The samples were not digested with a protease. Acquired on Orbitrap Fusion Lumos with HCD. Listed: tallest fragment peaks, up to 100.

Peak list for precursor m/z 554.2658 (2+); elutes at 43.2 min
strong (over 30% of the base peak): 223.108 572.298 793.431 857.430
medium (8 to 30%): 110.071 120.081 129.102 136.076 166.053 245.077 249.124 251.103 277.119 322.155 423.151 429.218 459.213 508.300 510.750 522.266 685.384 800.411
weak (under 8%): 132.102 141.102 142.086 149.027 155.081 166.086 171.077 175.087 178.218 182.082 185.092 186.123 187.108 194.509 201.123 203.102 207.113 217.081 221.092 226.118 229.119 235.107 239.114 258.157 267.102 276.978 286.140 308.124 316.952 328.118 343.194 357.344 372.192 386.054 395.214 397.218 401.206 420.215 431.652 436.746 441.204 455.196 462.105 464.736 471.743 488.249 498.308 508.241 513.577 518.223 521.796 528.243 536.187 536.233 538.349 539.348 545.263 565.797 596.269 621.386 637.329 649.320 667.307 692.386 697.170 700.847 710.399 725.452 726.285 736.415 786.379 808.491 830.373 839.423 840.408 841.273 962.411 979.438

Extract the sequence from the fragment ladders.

The uncharged mass of the precursor at m/z 554.2658 (2+) is 1106.517 Da.

y fragments, read from the C-terminus, starting with one water and one proton (19.018):
y1 166.053: +147.035 = M(+15.99)
y2 322.155: +156.102 = R
y3 459.213: +137.058 = H
y4 572.298: +113.085 = L/I
y5 685.384: +113.086 = L/I
y6 800.411: +115.027 = D
y7 857.430: +57.019 = G
Beyond the last y ion, up to the whole peptide (MH+): 250.09 = a gap that could be C + F, or S + Y

b ions, from the N-terminus, starting at a proton (1.007):
b2 251.103: +250.096 = a gap that could be C + F, or S + Y
b3 308.124: +57.021 = G
b4 423.151: +115.027 = D
b5 536.233: +113.082 = L/I
b6 649.320: +113.087 = L/I
b7 786.379: +137.059 = H
From the last b ion to the whole peptide (MH+, less water): 303.13 = a gap that could be M(+15.99) + R

These singly charged ions give only part of the sequence: [250.096 Da]GDLLHRM(+15.99). Read L as L or I.

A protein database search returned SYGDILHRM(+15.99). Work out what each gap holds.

The gap of 250.096 is SY, calculated 250.095.
Calculated mass 1106.518 Da; observed 1106.517 Da.

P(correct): 99%
Interpreted peaks: 223.108: a2 | 857.430: y7 | 793.431: y7-CH4SO | 572.298: y4 | 136.076: Imm-Y | 510.750: y8++ | 166.053: y1 | 429.218: y7++ | 251.103: b2 | 522.266: p-CH4SO++ | 423.151: b4 | 459.213: y3 | 685.384: y5 | 508.300: y4-CH4SO | 322.155: y2 | 110.071: Imm-H | 800.411: y6 | 545.263: p-H2O++ | 621.386: y5-CH4SO | 786.379: b7 | 649.320: b6 | 839.423: y7-H2O | 395.214: y3-CH4SO | 308.124: b3 | 518.223: b5-H2O | 840.408: y7-NH3 | 536.233: b5 | 420.215: y7-H2O++ | 258.157: y2-CH4SO | 736.415: y6-CH4SO | 508.241: a5 | 441.204: y3-H2O | 286.140: internal GDI | 201.123: internal DI-CO | 471.743: b8++ | 343.194: y5++ | 221.092: internal YG | 397.218: y7-CH4SO++ | 229.119: internal DI